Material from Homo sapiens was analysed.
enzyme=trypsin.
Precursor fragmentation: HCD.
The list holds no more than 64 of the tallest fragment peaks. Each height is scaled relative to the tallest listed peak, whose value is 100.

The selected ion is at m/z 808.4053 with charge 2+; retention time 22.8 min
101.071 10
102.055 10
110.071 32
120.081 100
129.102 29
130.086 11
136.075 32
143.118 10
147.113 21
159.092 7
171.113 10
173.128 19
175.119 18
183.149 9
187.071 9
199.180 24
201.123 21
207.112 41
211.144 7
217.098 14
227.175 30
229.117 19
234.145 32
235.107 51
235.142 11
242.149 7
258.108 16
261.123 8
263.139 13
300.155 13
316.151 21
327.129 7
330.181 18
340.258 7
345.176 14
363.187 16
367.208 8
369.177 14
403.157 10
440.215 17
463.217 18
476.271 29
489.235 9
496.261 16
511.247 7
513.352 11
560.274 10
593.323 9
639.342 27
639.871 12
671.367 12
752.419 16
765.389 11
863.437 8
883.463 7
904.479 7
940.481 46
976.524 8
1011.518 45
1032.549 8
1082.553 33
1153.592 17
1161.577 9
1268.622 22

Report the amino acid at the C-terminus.
Lysine, i.e. K.

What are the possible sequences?
FSLDAAAGMLYLESK (prob. 0.99)

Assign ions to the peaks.
- y1, 147.113
- y2, 234.145
- y3, 363.187
- y4, 476.271
- y6, 752.419
- y7, 883.463
- y8, 940.481
- y9, 1011.518
- y10, 1082.553
- y11, 1153.592
- y12, 1268.622
- b2, 235.107
- b4, 463.217
- y1-H2O, 129.102
- y1-NH3, 130.086
- y3-H2O, 345.176
- b2-H2O, 217.098
- b3-H2O, 330.181
- a2, 207.112
- int SL-CO, 173.128
- int DA, 187.071
- int SL, 201.123
- int LD, 229.117
- int DAA, 258.108
- int LDA, 300.155
- int SLD, 316.151
- E immonium, 102.055
- F immonium, 120.081
- Y immonium, 136.075